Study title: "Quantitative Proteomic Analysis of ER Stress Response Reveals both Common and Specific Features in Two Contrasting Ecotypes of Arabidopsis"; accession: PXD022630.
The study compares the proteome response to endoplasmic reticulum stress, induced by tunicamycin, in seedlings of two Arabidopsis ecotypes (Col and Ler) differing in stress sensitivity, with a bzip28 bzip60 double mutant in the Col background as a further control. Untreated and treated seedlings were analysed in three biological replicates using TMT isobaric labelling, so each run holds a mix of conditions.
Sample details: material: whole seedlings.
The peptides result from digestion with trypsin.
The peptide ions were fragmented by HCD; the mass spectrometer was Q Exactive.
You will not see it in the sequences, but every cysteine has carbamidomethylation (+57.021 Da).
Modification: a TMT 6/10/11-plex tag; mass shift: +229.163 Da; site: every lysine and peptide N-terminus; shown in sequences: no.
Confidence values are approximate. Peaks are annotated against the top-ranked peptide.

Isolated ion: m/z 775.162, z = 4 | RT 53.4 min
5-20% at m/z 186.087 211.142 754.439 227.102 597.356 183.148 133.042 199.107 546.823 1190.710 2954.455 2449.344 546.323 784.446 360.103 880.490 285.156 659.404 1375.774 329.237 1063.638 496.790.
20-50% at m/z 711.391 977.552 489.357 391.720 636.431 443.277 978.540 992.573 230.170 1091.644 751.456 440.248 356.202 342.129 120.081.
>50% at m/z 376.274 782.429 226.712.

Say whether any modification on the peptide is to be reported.
No reportable modification.

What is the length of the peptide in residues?
The peptide is 24 residues long.

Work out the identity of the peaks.
376.274 [y1 +K] | 489.357 [y2 +I] | 636.431 [y3 +F] | 751.456 [y4 +D] | 880.490 [y5 +E] | 977.552 [y6 +P] | 329.237 [b1 +V] | 443.277 [b2 +N] | 597.356 [b4 +PG] | 711.391 [b5 +N] | 782.429 [b6 +A] | 992.573 [b8 +PL] | 1091.644 [b9 +V] | 1190.710 [b10 +V] | 1375.774 [b12 +GQ] | 754.439 [a6] | 1063.638 [a9] | 183.148 [internal PL-CO] | 186.087 [internal NA] | 199.107 [internal PE-CO] | 211.142 [internal PL] | 227.102 [internal PE] | 285.156 [internal VGQ] | 342.129 [internal PED] | 360.103 [internal DDE] | 120.081 [F immonium] | 133.042 [C(cam) immonium] | 230.170 [tag ion] | 978.540 [y6 iso1]

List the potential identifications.
VNPGNAPLVVGQLLDDECPEDFIK [secure, 99%]

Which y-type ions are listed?
y1, y2, y3, y4, y5 and y6.

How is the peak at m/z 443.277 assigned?
The ion b2 accounts for m/z 443.277: the first 2 residues (VN), charge 1+.